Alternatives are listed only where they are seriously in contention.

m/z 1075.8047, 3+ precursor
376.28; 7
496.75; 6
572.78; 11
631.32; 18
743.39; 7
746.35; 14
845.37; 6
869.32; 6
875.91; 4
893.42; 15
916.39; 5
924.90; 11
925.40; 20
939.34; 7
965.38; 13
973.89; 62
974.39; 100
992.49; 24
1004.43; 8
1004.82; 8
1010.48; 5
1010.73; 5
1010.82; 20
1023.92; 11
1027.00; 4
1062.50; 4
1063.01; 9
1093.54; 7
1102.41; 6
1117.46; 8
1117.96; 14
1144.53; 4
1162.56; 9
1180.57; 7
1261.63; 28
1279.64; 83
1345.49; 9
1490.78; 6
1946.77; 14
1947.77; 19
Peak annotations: y13^2+ M+1 974.39; b10 1279.64; y13^2+ 973.89; b10-H2O 1261.63; b7 992.49; y13-H3PO4^2+ M+1 925.40; y13 M+1 1947.77; b6 893.42; y13 1946.77; y16^2+ M+1 1117.96; b5 746.35; y13-NH3^2+ 965.38; y13-H3PO4^2+ 924.90; y8 1345.49; b9-H2O 1162.56; y6-H3PO4 1004.43; y16^2+ 1117.46; b9 1180.57; b8 1093.54; y1 376.28; y5 939.34; y6 1102.41
Matches:
1) (+229.16)-NADTDFVTSVPLDEFNEYS(+79.97)S(+79.97)DNK(+229.16) | 98%
Theoretical neutral mass: 3224.3882 Da
Bond coverage: 10 of 22
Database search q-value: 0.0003
Protein's organism: Plasmodium falciparum

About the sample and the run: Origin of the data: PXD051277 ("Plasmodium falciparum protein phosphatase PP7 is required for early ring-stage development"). The sample under study is from Plasmodium falciparum 3D7. Peptides were generated by digestion with trypsin. Setup: Orbitrap Eclipse, CID.